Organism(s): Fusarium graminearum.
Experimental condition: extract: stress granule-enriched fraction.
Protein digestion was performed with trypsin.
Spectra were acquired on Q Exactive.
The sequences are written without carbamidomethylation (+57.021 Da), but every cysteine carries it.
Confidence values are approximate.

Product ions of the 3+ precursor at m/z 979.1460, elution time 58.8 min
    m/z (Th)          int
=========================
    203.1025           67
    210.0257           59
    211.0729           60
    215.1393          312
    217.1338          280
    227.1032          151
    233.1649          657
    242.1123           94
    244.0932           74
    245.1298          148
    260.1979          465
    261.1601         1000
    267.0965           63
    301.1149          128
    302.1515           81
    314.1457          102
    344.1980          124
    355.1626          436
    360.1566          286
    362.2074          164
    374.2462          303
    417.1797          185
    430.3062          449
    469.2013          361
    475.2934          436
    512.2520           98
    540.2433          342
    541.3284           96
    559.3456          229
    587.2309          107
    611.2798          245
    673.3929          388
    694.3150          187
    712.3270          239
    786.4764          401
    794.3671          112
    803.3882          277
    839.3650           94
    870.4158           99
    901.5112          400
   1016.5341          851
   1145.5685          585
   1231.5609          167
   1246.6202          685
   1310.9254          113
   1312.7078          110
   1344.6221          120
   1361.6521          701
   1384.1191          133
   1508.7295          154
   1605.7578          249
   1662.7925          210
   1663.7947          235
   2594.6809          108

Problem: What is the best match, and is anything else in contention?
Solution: IFLTPEQNAATSGPFDTEDDLNEGILK
Confidence: 99%

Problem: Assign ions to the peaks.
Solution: 260.1979 is y2; 430.3062 is y4; 559.3456 is y5; 673.3929 is y6; 786.4764 is y7; 901.5112 is y8; 1016.5341 is y9; 1145.5685 is y10; 1246.6202 is y11; 1361.6521 is y12; 1508.7295 is y13; 1605.7578 is y14; 803.3882 is y14^2+; 1662.7925 is y15; 261.1601 is b2; 374.2462 is b3; 475.2934 is b4; 541.3284 is y5-H2O; 1344.6221 is y12-NH3; 233.1649 is a2; 215.1393 is int(LT); 217.1338 is int(PF-CO); 227.1032 is int(PE); 242.1123 is int(SGP); 244.0932 is int(NE); 245.1298 is int(PF); 301.1149 is int(NEG); 302.1515 is int(GPF); 314.1457 is int(QNA); 344.1980 is int(FLT-H2O); 355.1626 is int(PEQ); 360.1566 is int(PFD); 362.2074 is int(FLT); 417.1797 is int(GPFD); 540.2433 is int(PEQNA); 611.2798 is int(PEQNAA); 1663.7947 is y15 M+1

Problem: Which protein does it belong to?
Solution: Aminoglycoside phosphotransferase domain-containing protein (FUG_LOCUS541789, A0A2H3HDF1, Gibberella zeae), residues 135 to 161.

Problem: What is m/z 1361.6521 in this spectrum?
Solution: Peak m/z 1361.6521 -> y12: the last 12 residues (DTEDDLNEGILK), charge 1+.